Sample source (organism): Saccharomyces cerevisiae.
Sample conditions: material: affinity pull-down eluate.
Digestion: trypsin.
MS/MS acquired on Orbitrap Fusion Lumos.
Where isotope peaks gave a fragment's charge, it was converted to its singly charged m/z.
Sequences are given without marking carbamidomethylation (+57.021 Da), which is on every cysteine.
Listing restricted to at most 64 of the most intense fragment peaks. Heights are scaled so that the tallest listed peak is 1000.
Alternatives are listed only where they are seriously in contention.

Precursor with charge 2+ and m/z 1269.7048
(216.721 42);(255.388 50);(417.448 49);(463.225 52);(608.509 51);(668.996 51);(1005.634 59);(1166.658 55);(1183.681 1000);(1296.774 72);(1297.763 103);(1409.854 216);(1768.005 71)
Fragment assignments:
1183.681	y11+
1296.774	y12+ +L
1409.854	y13+ +L
1166.658	y11-NH3+
What it could be:
  LSEIESLDEILLPANLLSLNSVR	60%
  none of these	40%
Measured neutral mass: 2537.395 Da